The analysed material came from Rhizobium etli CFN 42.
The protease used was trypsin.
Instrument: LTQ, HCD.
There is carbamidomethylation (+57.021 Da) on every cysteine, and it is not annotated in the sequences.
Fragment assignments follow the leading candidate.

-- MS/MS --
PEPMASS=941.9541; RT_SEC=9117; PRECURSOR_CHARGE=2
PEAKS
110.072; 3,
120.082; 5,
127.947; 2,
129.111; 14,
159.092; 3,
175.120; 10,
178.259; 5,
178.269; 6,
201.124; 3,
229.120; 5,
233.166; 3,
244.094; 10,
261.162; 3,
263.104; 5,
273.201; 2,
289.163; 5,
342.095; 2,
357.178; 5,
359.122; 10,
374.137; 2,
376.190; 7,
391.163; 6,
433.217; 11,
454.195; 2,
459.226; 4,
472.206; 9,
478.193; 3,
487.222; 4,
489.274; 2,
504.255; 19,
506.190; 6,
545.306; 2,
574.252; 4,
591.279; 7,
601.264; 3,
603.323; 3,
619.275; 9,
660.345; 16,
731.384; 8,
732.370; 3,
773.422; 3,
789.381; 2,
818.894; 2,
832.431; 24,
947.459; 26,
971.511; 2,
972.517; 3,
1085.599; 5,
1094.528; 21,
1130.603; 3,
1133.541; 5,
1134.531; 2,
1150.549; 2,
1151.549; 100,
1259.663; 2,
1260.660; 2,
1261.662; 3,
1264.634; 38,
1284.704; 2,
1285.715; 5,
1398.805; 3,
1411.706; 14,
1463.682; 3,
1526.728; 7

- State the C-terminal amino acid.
  R (arginine).

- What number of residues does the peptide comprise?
  The peptide is 19 residues long.

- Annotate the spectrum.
  y_1 +R at 175.120, y_3 +GG at 289.163, y_5 +GS at 433.217, y_6 +A at 504.255, y_7 +V at 603.323, y_8 +G at 660.345, y_9 +A at 731.384, y_10 +T at 832.431, y_11 +D at 947.459, y_12 +F at 1094.528, y_13 +G at 1151.549, y_14 +L at 1264.634, y_15 +F at 1411.706, y_16 +D at 1526.728, b_2 +LD at 229.120, b_3 +Q at 357.178, b_4 +D at 472.206, b_5 +F at 619.275, b_7 +LG at 789.381, y_13-18 at 1133.541, y_17-18(2+) at 818.894, b_4-18 at 454.195, b_5-18 at 601.264, a_2 at 201.124, a_5 at 591.279, internal FL-28 at 233.166, internal DQ at 244.094, internal FL at 261.162, internal DF at 263.104, internal DQD at 359.122, internal DFL at 376.190, internal QDF at 391.163, internal DQDF at 506.190, imm F at 120.082

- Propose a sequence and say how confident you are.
  LDQDFLGFDTAGVAGSGGR, 99%

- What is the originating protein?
  Hypothetical conserved protein (RHE_PF00106, Q2JZI7), residues 186 to 204.

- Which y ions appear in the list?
  y1, y3, y5, y6, y7, y8, y9, y10, y11, y12, y13, y14, y15 and y16.

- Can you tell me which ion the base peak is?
  The signal at m/z 1151.549 is annotated y_13: the last 13 residues (GFDTAGVAGSGGR), charge 1+.